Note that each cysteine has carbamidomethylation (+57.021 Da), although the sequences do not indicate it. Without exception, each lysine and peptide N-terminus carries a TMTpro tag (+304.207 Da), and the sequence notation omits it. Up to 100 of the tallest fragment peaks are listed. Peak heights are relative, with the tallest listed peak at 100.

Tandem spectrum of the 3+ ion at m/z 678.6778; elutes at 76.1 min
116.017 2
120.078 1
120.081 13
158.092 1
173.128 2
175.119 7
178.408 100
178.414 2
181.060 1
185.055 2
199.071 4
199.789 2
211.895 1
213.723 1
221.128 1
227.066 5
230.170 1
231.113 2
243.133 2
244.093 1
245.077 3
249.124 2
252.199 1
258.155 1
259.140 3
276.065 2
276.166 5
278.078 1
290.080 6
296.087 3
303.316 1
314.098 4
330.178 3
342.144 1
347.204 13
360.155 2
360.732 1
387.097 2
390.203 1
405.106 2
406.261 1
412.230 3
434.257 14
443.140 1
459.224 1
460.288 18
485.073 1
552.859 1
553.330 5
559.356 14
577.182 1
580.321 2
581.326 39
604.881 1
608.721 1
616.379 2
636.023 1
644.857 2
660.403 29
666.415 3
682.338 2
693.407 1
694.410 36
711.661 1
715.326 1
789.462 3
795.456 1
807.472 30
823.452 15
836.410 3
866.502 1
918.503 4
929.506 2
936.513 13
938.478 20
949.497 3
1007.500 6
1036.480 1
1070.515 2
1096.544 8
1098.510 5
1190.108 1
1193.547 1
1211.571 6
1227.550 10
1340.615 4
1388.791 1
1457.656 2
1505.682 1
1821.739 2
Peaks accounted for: y1 175.119, y2 276.166, y3 347.204, y4 460.288, y5 559.356, y6 660.403, y7 807.472, y8 936.513, y9 1096.544, y10 1211.571, y11 1340.615, b1 434.257, b2 581.326, b3 694.410, b4 823.452, b5 938.478, b6 1098.510, b7 1227.550, y1-NH3 158.092, y2-H2O 258.155, y2-NH3 259.140, y3-NH3 330.178, y7-H2O 789.462, y8-H2O 918.503, b9-H2O 1457.656, a1 406.261, a2 553.330, a3 666.415, a4 795.456, a6 1070.515, internal FT-CO 221.128, internal ED-H2O 227.066, internal FT-H2O 231.113, internal IE 243.133, internal ED 245.077, internal FT 249.124, internal DC 276.065, internal CE 290.080, internal EDC-H2O 387.097, internal FIE 390.203, internal EDC 405.106, F immonium 120.081
Top hit: EFIEDCEFTVLATR (firm, 99%)
Modifications: only the fixed ones
Error: +0.8 ppm
Explained intensity: 66%
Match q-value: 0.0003
Protein match: Coatomer subunit gamma-1 (COPG1, Q9Y678)
Species: Homo sapiens
Termini: one end was not made by the enzyme
Order not shown by the fragments: none

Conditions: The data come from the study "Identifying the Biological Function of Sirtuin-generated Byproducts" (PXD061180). Organism: Homo sapiens. Sample conditions: strain: HCT116; material: cell lysate; extract: soluble fraction after 48-58 °C heat gradient; multiplexed treatments: water control, O-acetyl-ADP-ribose, ADP-ribose, nicotinamide, NAD, AMP (1 mM each). Digestion was done with trypsin. Fragment spectra were generated by HCD and measured on Orbitrap Fusion Lumos.